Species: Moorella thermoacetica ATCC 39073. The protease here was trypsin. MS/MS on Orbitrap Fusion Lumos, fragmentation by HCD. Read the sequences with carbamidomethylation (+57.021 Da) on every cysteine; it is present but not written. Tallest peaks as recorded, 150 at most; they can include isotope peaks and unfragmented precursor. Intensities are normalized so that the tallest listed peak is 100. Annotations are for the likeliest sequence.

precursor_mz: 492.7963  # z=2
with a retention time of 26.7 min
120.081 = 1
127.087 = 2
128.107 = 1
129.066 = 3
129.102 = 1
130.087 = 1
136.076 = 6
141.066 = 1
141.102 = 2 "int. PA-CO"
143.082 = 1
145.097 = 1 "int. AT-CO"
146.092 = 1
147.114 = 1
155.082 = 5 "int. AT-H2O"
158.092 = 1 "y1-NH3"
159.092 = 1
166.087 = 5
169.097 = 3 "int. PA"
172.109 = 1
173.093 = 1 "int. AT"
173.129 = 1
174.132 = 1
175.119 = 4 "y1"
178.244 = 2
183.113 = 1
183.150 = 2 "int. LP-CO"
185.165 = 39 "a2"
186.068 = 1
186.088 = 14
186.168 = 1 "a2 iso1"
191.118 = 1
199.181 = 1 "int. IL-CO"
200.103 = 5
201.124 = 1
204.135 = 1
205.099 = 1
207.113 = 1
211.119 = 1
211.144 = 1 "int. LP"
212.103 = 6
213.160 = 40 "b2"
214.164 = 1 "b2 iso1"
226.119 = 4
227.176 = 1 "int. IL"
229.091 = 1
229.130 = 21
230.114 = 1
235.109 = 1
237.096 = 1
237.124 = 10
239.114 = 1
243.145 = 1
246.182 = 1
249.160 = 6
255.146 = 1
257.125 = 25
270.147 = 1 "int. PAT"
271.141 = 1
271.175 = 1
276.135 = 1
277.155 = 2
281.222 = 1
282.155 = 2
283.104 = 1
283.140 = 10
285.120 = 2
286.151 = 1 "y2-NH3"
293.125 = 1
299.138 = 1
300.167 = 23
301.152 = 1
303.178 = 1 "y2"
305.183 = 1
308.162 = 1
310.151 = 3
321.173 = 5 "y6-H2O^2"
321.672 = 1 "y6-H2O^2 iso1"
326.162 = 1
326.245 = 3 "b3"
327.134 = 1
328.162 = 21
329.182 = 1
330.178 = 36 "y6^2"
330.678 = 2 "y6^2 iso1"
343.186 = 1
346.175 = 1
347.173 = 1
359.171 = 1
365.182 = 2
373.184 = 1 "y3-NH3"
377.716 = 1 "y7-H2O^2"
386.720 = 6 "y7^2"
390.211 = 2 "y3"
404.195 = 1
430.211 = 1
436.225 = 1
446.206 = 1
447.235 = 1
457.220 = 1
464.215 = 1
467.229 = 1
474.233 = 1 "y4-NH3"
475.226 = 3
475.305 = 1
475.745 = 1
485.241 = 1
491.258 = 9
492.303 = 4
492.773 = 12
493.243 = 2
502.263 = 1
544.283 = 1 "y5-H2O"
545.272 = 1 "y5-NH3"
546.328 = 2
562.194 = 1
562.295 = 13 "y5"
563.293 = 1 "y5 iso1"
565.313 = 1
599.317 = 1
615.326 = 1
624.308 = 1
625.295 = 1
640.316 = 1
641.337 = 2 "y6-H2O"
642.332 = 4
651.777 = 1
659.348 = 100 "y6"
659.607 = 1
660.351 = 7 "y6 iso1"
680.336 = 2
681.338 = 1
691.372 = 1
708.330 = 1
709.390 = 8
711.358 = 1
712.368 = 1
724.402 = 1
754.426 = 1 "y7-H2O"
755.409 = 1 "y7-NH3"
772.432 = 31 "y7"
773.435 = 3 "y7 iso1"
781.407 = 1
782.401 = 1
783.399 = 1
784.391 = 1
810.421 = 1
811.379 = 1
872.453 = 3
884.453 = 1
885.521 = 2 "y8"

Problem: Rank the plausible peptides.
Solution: VILPATSQR
Assignment confidence: 0.99

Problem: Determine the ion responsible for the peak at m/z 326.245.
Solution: That peak, m/z 326.245, is b3: the first 3 residues (VIL), charge 1+.

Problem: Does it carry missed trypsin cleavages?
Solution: The peptide contains none.

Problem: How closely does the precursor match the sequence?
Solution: Using the theoretical m/z of 492.7955, one obtains an error of +1.7 ppm.

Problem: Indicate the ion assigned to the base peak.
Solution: mz=659.348; ion=y6; description=the last 6 residues (PATSQR), charge 1+